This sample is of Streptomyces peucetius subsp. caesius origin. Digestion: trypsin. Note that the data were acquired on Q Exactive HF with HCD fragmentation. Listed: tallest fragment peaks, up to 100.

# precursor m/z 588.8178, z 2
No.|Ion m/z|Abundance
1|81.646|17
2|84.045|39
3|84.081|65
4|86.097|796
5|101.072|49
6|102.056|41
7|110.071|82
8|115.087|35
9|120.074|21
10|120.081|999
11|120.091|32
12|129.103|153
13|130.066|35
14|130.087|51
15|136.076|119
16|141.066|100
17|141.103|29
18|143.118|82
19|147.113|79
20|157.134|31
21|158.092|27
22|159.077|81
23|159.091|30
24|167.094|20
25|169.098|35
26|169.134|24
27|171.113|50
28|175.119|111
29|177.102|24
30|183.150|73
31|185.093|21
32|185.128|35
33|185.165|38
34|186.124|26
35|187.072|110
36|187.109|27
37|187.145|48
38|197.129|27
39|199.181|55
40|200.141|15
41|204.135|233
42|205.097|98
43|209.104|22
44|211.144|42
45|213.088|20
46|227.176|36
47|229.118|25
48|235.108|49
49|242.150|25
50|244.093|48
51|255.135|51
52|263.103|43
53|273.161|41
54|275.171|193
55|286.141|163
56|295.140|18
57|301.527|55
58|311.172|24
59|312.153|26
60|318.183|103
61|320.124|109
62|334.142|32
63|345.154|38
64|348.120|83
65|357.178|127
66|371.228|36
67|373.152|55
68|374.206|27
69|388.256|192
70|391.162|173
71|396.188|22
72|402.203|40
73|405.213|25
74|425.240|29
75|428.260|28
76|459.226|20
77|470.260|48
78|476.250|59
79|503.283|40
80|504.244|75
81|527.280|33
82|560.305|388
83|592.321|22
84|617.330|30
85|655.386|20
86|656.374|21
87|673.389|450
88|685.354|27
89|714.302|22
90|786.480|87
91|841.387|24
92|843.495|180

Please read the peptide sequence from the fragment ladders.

The 2+ precursor at m/z 588.8178 corresponds to a neutral mass of 1175.621 Da.

y series (read from the C-terminus; start 19.018, water plus a proton):
y1 147.113: +128.095 = K
y2 204.135: +57.022 = G
y3 275.171: +71.036 = A
y4 388.256: +113.085 = L/I
y5 503.283: +115.027 = D
y6 560.305: +57.022 = G
y7 673.389: +113.084 = L/I
y8 786.480: +113.091 = L/I
y9 843.495: +57.015 = G
Intact peptide (MH+) less the final y ion: 333.13 = a mass that would fit F + W, or M(+15.99) + W

b ions, from the N-terminus, starting at a proton (1.007):
b? 187.072: +186.065 = a mass that would fit W, or A + D, or E + G
b? 334.142: +147.070 = F
b? 391.162: +57.020 = G
b? 504.244: +113.082 = L/I
b? 617.330: +113.086 = L/I

Combined: <186.065>FGLLGDLAGK. These steps give only the mass of each gap. Leu and Ile weigh the same, so both are written L.

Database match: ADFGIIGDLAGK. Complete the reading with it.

AD weighs 186.064, for the gap of 186.065.
Total: 1175.619 Da calculated, 1175.621 Da from the precursor.

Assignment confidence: confident
Fragment assignments:
84.08: imm(K-NH3)
86.10: imm(L/I)
120.08: imm(F)
129.10: y1-H2O
130.09: y1-NH3
143.12: internal-GI-CO
147.11: y1
157.13: internal-LA-CO
159.08: a2
171.11: internal-GI
177.10: internal-FG-CO
185.13: internal-LA
186.12: y2-H2O
187.07: b2
187.11: y2-NH3
199.18: internal-II-CO
204.14: y2
205.10: internal-FG
227.18: internal-II
229.12: internal-DL
235.11: internal-DF-CO
242.15: internal-LAG
263.10: internal-DF
275.17: y3
286.14: internal-IGD
318.18: internal-FGI
320.12: internal-DFG
334.14: b3
357.18: internal-GDLA
371.23: y4-NH3
373.15: b4-H2O
388.26: y4
391.16: b4
476.25: a5
503.28: y5
504.24: b5
560.31: y6
617.33: b6
673.39: y7
786.48: y8
843.50: y9